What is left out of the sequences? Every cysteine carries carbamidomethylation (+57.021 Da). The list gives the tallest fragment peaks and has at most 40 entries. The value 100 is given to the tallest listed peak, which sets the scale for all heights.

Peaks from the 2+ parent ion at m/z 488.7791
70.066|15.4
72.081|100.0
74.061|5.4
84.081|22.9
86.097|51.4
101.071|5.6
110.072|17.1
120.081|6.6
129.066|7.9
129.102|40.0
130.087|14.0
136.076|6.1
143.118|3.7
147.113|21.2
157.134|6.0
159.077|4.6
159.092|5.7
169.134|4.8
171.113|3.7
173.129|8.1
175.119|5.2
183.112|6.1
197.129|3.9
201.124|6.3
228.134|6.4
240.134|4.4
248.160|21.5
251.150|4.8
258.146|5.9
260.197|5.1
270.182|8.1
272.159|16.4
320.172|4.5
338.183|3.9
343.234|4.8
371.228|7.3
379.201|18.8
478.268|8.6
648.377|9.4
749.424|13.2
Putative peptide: AGVTGLVMTK
Match probability: 0.99
Mods: none; Theoretical neutral mass: 975.5423 Da; Precursor mass error: +1.4 ppm; Intensity explained: 82%; Cleavages seen: 7 of 9; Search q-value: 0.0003; Precursor neutral mass: 975.544 Da; Order not fixed by the main ion series: A1-G2, G5-L6
Fragment ions: y1+ = 147.113, y2+ = 248.160, y3+ = 379.201, y4+ = 478.268, y6+ = 648.377, y7+ = 749.424, b2+ = 129.066, b3+ = 228.134, y1-H2O+ = 129.102, y1-NH3+ = 130.087, a2+ = 101.071, int. GL-CO = 143.118, int. TG = 159.077, int. GL = 171.113, int. VT-CO = 173.129, int. VT-H2O = 183.112, int. VT = 201.124, int. GVT-H2O = 240.134, int. GVT = 258.146, int. GLV = 270.182, int. TGL = 272.159, int. VTGL = 371.228, immonium V = 72.081, immonium T = 74.061, immonium K-NH3 = 84.081, immonium L/I = 86.097

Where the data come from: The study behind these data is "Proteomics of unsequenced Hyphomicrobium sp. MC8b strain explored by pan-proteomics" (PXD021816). This sample is of Hyphomicrobium sp. MC8b origin. Sample conditions: strain: MC8b; material: cells; medium: mineral minimal medium; time: exponential phase; genome: PRJEB40967. Peptides were generated by digestion with trypsin. What were the spectra measured on? Q Exactive HF.